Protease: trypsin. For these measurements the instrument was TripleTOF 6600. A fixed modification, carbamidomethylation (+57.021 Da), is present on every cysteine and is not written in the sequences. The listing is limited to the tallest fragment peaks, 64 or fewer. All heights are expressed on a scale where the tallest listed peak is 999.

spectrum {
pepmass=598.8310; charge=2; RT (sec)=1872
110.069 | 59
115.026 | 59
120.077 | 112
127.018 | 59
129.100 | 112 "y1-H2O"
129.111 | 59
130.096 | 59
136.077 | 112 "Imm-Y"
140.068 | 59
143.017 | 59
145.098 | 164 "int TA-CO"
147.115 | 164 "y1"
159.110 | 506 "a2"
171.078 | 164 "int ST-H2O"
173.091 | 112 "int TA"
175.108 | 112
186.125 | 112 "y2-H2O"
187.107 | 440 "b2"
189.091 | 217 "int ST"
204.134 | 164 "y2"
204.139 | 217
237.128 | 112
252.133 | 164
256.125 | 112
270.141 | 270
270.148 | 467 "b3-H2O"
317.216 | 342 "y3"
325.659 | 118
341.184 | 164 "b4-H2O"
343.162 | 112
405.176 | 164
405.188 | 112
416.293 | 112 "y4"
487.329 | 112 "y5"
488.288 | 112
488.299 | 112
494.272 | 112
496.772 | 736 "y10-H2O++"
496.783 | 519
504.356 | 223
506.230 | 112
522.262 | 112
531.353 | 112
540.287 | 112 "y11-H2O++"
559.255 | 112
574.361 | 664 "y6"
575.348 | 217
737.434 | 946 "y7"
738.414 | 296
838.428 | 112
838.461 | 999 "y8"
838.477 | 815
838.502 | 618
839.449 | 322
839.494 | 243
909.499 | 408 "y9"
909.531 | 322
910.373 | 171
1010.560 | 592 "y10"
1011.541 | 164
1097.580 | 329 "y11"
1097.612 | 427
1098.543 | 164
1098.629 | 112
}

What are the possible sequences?
VSTATYSAVLGK (prob. 99%)

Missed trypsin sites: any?
Missed cleavages: none.

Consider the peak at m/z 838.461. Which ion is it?
Identity of m/z 838.461: y8 - the last 8 residues (TYSAVLGK), charge 1+.